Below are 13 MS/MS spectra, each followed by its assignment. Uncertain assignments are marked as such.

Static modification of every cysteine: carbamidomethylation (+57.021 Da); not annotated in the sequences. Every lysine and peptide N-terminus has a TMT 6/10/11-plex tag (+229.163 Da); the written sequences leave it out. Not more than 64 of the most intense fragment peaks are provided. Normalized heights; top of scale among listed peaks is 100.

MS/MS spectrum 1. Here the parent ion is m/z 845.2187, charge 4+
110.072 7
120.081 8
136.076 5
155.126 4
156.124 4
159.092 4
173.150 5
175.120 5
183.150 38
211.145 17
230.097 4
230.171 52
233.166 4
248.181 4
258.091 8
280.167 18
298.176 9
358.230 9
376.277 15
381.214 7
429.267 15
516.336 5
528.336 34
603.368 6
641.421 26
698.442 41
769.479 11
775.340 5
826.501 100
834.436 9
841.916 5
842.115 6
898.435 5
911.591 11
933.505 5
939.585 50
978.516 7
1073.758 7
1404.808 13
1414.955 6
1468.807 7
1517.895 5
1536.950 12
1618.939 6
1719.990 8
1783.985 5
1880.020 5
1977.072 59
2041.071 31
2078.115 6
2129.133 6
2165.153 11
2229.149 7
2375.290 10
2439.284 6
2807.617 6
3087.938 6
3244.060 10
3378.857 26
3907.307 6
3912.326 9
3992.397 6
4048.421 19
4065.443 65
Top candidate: QAVLGAGLPISTPCTTINKVCASGM[Oxidation]K (confident, 99%)
Interpreted peaks: [(230.171, "whole tag"), (280.167, "internal-PIS-18"), (298.176, "internal-PIS"), (358.230, "b1"), (376.277, "y1"), (429.267, "b2"), (516.336, "y3-64"), (528.336, "b3"), (603.368, "y4-64"), (641.421, "b4"), (698.442, "b5"), (769.479, "b6"), (826.501, "b7"), (834.436, "y6-64"), (898.435, "y6"), (911.591, "a8"), (933.505, "y7-64"), (939.585, "b8"), (1404.808, "y9-64"), (1468.807, "y9"), (1517.895, "y10-64"), (1618.939, "y11-64"), (1719.990, "y12-64"), (1783.985, "y12"), (1880.020, "y13-64"), (1977.072, "y14-64"), (2041.071, "y14"), (2078.115, "y15-64"), (2165.153, "y16-64"), (2229.149, "y16"), (2375.290, "y18-64"), (2439.284, "y18")]

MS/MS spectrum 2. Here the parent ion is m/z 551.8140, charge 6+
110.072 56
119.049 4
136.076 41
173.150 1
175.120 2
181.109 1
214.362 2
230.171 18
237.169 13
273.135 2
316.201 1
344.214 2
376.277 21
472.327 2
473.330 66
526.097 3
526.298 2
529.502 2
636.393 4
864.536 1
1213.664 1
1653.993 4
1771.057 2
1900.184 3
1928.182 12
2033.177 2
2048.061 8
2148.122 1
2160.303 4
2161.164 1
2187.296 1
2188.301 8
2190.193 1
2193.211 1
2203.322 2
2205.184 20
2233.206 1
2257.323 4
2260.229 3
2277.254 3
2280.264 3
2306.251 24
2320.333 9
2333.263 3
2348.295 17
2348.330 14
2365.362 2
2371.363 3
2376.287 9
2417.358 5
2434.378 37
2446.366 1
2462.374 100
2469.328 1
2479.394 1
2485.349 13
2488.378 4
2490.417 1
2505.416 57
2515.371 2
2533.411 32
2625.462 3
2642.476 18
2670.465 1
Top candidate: NYKGYEKKPYCNAHYPK (confident, 99%)
Interpreted peaks: [(110.072, "immonium H"), (136.076, "immonium Y"), (230.171, "whole tag"), (237.169, "y2^2"), (344.214, "b1"), (376.277, "y1"), (473.330, "y2"), (636.393, "y3"), (864.536, "b3"), (1213.664, "b6"), (1900.184, "a8"), (1928.182, "b8"), (2160.303, "a10"), (2188.301, "b10"), (2320.333, "a11"), (2348.330, "b11"), (2434.378, "a12"), (2462.374, "b12"), (2505.416, "a13"), (2533.411, "b13"), (2642.476, "a14"), (2670.465, "b14")]

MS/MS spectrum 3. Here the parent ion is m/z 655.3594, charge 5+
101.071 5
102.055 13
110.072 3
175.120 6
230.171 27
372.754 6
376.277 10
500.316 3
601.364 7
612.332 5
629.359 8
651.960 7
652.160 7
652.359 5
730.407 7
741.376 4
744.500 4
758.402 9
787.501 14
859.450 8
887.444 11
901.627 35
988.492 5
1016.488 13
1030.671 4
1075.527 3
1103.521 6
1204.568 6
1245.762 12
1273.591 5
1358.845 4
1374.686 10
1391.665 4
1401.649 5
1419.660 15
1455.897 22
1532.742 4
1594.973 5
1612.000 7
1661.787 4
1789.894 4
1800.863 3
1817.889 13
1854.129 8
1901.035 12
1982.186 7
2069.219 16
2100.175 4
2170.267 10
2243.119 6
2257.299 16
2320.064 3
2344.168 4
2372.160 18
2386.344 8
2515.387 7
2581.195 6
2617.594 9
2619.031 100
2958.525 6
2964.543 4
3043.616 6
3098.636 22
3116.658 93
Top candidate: RNEEEESTSQIERPLSQEPAKK (confident, 99%)
Interpreted peaks: [(101.071, "immonium Q"), (102.055, "immonium E"), (230.171, "whole tag"), (376.277, "y1"), (500.316, "b2"), (601.364, "a3"), (612.332, "b3-17"), (629.359, "b3"), (651.960, "parent-17^5"), (652.160, "parent-17^5 13C"), (652.359, "parent-17^5 13C2"), (730.407, "a4"), (741.376, "b4-17"), (758.402, "b4"), (859.450, "a5"), (887.444, "b5"), (901.627, "y4"), (988.492, "a6"), (1016.488, "b6"), (1030.671, "y5"), (1075.527, "a7"), (1103.521, "b7"), (1204.568, "b8"), (1245.762, "y7"), (1273.591, "b9-18"), (1358.845, "y8"), (1391.665, "a10"), (1401.649, "b10-18"), (1419.660, "b10"), (1455.897, "y9"), (1532.742, "b11"), (1594.973, "y10-17"), (1612.000, "y10"), (1661.787, "b12"), (1789.894, "a13"), (1800.863, "b13-17"), (1817.889, "b13"), (1854.129, "y12"), (1982.186, "y13"), (2069.219, "y14"), (2170.267, "y15"), (2243.119, "b17"), (2257.299, "y16"), (2344.168, "a18"), (2372.160, "b18"), (2386.344, "y17"), (2515.387, "y18")]

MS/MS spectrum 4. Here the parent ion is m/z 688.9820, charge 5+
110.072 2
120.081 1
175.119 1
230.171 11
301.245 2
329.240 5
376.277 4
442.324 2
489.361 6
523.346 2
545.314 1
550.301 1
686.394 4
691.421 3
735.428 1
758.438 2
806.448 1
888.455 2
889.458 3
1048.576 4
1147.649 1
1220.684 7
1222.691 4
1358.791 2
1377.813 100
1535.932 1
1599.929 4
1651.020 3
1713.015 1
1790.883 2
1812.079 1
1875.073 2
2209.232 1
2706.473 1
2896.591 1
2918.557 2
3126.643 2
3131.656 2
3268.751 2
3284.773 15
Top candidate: SVEGRPMFVSPCVDKSKNPDFK (probable, 90%)
Interpreted peaks: [(120.081, "immonium F"), (230.171, "whole tag"), (376.277, "y1"), (523.346, "y2"), (545.314, "b3"), (735.428, "y4"), (758.438, "b5"), (1651.020, "y8"), (1790.883, "b14"), (2209.232, "y13"), (2706.473, "b18"), (2896.591, "y19"), (2918.557, "b20")]

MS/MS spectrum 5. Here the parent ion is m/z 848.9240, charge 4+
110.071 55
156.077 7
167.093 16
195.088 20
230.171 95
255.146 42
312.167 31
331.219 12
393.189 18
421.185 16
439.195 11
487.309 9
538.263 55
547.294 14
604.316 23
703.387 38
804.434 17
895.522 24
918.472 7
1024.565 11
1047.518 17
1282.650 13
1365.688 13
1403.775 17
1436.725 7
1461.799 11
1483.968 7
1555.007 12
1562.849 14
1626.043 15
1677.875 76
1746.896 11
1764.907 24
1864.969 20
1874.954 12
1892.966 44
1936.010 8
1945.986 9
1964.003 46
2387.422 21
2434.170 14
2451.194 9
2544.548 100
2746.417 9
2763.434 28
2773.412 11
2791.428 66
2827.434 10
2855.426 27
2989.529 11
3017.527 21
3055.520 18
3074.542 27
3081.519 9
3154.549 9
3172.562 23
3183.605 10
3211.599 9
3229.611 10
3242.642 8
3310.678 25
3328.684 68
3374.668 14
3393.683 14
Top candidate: TSEGVTNEKGTDSQAM[Oxidation]EEEKPEGHV (confident, 99%)
Interpreted peaks: [(110.071, "immonium H"), (167.093, "internal-GH-28"), (195.088, "internal-GH"), (230.171, "whole tag"), (255.146, "y2"), (312.167, "y3"), (331.219, "b1"), (421.185, "internal-PEGH"), (487.309, "internal-EK"), (538.263, "y5"), (547.294, "b3"), (604.316, "b4"), (703.387, "b5"), (804.434, "b6"), (895.522, "y6"), (918.472, "b7"), (1024.565, "y7"), (1047.518, "b8"), (1282.650, "y9"), (1365.688, "y10-64"), (1436.725, "y11-64"), (1461.799, "b10"), (1562.849, "b11"), (1677.875, "b12"), (1746.896, "b13-18"), (1764.907, "b13"), (1864.969, "a14"), (1874.954, "b14-18"), (1892.966, "b14"), (1936.010, "a15"), (1945.986, "b15-18"), (1964.003, "b15"), (2434.170, "b19-64"), (2791.428, "b20-64"), (2827.434, "a20"), (2855.426, "b20"), (3017.527, "b22-64"), (3074.542, "b23-64"), (3081.519, "b22"), (3211.599, "b24-64")]

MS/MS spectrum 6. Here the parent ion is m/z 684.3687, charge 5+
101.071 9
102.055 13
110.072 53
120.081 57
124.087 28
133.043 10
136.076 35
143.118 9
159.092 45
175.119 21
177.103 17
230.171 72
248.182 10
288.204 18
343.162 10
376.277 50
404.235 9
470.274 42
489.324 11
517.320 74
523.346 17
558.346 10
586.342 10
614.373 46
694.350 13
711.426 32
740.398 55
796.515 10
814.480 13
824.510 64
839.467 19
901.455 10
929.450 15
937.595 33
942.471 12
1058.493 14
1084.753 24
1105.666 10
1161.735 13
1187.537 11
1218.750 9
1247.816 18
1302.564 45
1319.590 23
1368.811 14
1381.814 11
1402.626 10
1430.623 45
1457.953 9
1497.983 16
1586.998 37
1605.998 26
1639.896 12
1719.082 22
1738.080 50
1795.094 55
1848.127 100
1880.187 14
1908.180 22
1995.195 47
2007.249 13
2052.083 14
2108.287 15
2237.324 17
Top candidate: SSLPPLLIPPSENLGPHEEDQVVCGFK (probable, 90%)
Interpreted peaks: [(101.071, "immonium Q"), (102.055, "immonium E"), (110.072, "immonium H"), (120.081, "immonium F"), (133.043, "immonium C(cam)"), (230.171, "whole tag"), (343.162, "internal-DQV"), (376.277, "y1"), (404.235, "b2"), (489.324, "a3"), (517.320, "b3"), (523.346, "y2"), (614.373, "b4"), (711.426, "b5"), (740.398, "y4"), (796.515, "a6"), (824.510, "b6"), (839.467, "y5"), (937.595, "b7")]

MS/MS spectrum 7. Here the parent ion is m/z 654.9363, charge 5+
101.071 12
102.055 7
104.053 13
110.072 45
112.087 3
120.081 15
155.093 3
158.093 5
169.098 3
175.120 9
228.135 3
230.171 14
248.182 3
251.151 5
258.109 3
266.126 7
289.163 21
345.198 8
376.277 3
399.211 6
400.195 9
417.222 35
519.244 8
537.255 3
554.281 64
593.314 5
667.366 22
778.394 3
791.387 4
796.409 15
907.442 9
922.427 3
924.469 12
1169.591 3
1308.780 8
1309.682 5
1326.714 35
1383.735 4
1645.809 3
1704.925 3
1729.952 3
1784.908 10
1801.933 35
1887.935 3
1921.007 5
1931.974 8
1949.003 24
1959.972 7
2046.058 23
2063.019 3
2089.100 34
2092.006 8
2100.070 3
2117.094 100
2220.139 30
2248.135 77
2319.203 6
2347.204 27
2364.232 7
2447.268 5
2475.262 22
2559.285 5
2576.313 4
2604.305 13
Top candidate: DFTFNKDGFRDFPAMVQELHQGGR (confident, 99%)
Interpreted peaks: [(101.071, "immonium Q"), (102.055, "immonium E"), (104.053, "immonium M"), (110.072, "immonium H"), (112.087, "immonium R-17"), (120.081, "immonium F"), (158.093, "y1-17"), (169.098, "internal-PA"), (175.120, "y1"), (228.135, "internal-VQ"), (230.171, "whole tag"), (251.151, "internal-LH"), (258.109, "internal-QE"), (266.126, "internal-HQ"), (289.163, "y3"), (345.198, "b1"), (399.211, "y4-18"), (400.195, "y4-17"), (417.222, "y4"), (537.255, "y5-17"), (554.281, "y5"), (593.314, "b3"), (667.366, "y6"), (778.394, "y7-18"), (796.409, "y7"), (907.442, "y8-17"), (924.469, "y8"), (1309.682, "b7-17"), (1326.714, "b7"), (1383.735, "b8"), (1784.908, "b11-17"), (1801.933, "b11"), (1887.935, "y16"), (1921.007, "a12"), (1931.974, "b12-17"), (1949.003, "b12"), (2046.058, "b13"), (2089.100, "a14"), (2100.070, "b14-17"), (2117.094, "b14"), (2220.139, "a15"), (2248.135, "b15"), (2319.203, "a16"), (2347.204, "b16"), (2447.268, "a17"), (2475.262, "b17"), (2576.313, "a18"), (2604.305, "b18")]

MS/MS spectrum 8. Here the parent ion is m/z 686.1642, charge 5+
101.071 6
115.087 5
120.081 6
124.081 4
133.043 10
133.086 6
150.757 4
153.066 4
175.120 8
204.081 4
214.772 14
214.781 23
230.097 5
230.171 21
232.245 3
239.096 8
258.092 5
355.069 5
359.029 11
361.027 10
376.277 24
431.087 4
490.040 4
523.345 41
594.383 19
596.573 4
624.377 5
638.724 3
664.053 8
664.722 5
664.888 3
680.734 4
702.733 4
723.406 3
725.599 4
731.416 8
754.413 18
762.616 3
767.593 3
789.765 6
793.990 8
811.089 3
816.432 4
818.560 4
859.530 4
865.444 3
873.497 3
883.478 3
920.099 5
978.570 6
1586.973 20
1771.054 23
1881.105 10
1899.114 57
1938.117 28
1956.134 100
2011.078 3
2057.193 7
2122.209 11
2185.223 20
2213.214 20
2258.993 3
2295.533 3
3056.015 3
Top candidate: LKPGKQCSPSQGPCCTAQCAFK (probable, 90%)
Interpreted peaks: [(101.071, "immonium Q"), (120.081, "immonium F"), (133.043, "immonium C(cam)"), (230.097, "internal-PC-28"), (230.171, "whole tag"), (258.092, "internal-PC"), (376.277, "y1"), (523.345, "y2"), (594.383, "y3"), (754.413, "y4"), (793.990, "b8^2"), (865.444, "y5-17"), (978.570, "b12^2"), (1586.973, "b8"), (1771.054, "b10"), (1881.105, "b11-18"), (1899.114, "b11"), (1938.117, "b12-18"), (1956.134, "b12"), (2185.223, "a14"), (2213.214, "b14")]

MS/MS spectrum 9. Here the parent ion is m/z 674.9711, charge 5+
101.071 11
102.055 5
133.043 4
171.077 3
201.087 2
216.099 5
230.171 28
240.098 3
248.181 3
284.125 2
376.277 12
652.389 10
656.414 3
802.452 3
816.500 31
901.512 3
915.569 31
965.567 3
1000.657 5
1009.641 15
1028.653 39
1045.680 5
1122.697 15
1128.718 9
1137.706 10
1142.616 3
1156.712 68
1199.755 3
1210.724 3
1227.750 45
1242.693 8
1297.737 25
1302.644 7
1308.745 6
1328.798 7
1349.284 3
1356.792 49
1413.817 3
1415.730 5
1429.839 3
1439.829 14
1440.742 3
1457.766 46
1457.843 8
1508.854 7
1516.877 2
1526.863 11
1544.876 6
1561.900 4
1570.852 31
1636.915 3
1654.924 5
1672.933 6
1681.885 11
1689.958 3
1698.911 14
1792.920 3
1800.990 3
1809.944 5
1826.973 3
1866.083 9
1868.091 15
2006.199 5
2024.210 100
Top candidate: NKDVLQAETSQQLCCQKFEK (confident, 99%)
Interpreted peaks: [(101.071, "immonium Q"), (102.055, "immonium E"), (133.043, "immonium C(cam)"), (201.087, "internal-AE"), (216.099, "internal-SQ"), (230.171, "whole tag"), (376.277, "y1"), (652.389, "y3"), (816.500, "b3"), (915.569, "b4"), (1000.657, "a5"), (1009.641, "y4"), (1028.653, "b5"), (1128.718, "a6"), (1137.706, "y5"), (1156.712, "b6"), (1199.755, "a7"), (1210.724, "b7-17"), (1227.750, "b7"), (1297.737, "y6"), (1328.798, "a8"), (1356.792, "b8"), (1429.839, "a9"), (1439.829, "b9-18"), (1440.742, "y7-17"), (1457.766, "y7"), (1457.843, "b9"), (1516.877, "a10"), (1526.863, "b10-18"), (1544.876, "b10"), (1570.852, "y8"), (1654.924, "b11-18"), (1672.933, "b11"), (1681.885, "y9-17"), (1698.911, "y9"), (1800.990, "b12"), (1809.944, "y10-17"), (1826.973, "y10")]

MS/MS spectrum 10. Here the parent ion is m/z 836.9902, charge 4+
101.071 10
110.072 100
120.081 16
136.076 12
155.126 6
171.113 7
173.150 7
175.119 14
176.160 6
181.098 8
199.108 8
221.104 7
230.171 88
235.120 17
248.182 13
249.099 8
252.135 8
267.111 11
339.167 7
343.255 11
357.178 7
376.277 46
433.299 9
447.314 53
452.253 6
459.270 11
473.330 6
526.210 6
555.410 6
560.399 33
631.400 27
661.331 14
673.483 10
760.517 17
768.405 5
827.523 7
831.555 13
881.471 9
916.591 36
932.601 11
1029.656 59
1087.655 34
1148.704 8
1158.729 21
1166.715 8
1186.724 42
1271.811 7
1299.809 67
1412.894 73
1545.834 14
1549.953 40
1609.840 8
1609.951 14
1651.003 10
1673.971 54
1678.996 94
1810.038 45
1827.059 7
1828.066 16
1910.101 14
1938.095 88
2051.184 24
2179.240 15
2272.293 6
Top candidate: LTKDGNVLLHEMQIQHPTASLIAK (confident, 99%)
Interpreted peaks: [(101.071, "immonium Q"), (110.072, "immonium H"), (171.113, "internal-PT-28"), (181.098, "internal-PT-18"), (199.108, "internal-PT"), (230.171, "whole tag"), (235.120, "internal-HP"), (249.099, "internal-HE-18"), (267.111, "internal-HE"), (343.255, "b1"), (357.178, "internal-PTAS"), (376.277, "y1"), (447.314, "y2"), (526.210, "internal-HEMQ"), (560.399, "y3"), (673.483, "y4"), (760.517, "y5"), (831.555, "y6"), (916.591, "b4"), (932.601, "y7"), (1029.656, "y8"), (1087.655, "b6"), (1148.704, "y9-18"), (1158.729, "a7"), (1166.715, "y9"), (1186.724, "b7"), (1271.811, "a8"), (1299.809, "b8"), (1412.894, "b9"), (1549.953, "b10"), (1651.003, "a11"), (1678.996, "b11"), (1810.038, "b12"), (1910.101, "a13"), (1938.095, "b13"), (2051.184, "b14"), (2179.240, "b15")]

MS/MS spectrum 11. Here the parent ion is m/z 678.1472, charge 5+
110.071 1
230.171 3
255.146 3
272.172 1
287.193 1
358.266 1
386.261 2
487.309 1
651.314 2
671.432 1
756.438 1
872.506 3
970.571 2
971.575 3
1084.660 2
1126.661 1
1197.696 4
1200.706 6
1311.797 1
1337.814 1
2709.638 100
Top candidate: FCNIM[Oxidation]GSSNGVDQEHFSNVVKGEK (possible, 60%); anything else (possible, 40%)
Interpreted peaks: [(110.071, "immonium H"), (230.171, "whole tag"), (358.266, "y1-18"), (487.309, "y2-18"), (651.314, "b3")]

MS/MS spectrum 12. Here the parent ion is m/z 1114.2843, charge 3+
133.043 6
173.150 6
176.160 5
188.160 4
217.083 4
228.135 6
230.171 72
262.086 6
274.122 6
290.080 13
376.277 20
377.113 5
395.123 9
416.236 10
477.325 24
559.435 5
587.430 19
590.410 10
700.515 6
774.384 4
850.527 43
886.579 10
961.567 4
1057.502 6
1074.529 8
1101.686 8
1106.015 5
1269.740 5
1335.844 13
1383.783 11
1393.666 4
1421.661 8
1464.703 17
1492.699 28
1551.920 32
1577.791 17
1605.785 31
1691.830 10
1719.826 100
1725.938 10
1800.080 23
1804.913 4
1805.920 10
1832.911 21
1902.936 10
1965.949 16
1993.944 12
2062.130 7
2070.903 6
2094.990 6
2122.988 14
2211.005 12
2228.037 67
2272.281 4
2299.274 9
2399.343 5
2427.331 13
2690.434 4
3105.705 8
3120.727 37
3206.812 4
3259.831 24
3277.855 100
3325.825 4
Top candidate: KLGEM[Oxidation]WNNLNDSEKQPYITK (probable, 90%)
Interpreted peaks: [(230.171, "whole tag"), (376.277, "y1"), (477.325, "y2"), (559.435, "a1"), (587.430, "b1"), (590.410, "y3"), (700.515, "b2"), (850.527, "y5"), (886.579, "b4"), (961.567, "y6-17"), (1269.740, "b7-64"), (1335.844, "y7"), (1383.783, "b8-64"), (1551.920, "y9"), (1725.938, "b11-64"), (2299.274, "b14-64"), (2427.331, "b15-64"), (2690.434, "y19-64")]

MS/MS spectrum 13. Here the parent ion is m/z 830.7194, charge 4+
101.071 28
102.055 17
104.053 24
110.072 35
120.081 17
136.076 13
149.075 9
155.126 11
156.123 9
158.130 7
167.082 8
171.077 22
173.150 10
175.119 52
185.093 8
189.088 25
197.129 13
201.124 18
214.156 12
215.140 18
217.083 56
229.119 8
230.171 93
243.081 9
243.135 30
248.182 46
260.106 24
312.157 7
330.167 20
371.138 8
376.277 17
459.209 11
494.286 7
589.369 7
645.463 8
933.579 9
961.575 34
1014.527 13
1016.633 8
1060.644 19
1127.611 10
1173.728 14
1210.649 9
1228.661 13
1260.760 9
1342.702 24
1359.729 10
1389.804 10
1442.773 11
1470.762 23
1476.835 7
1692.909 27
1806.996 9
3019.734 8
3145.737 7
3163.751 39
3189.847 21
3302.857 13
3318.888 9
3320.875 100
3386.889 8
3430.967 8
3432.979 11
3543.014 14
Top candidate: ASKSEVLSESSELLQQELEELRK (probable, 90%)
Interpreted peaks: [(101.071, "immonium Q"), (102.055, "immonium E"), (230.171, "whole tag"), (376.277, "y1"), (645.463, "y3"), (933.579, "a5"), (961.575, "b5"), (1016.633, "y6"), (1060.644, "b6"), (1173.728, "b7"), (1260.760, "b8"), (1389.804, "b9"), (1476.835, "b10"), (1692.909, "b12")]

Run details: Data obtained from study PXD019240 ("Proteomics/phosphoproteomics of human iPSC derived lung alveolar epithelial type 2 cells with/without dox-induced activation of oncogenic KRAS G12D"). The sample analysed here came from Homo sapiens. Digestion protease: trypsin. The peptides were measured on Q Exactive HF-X. Fragment peaks have been charge-reduced to 1+ wherever their charge could be determined.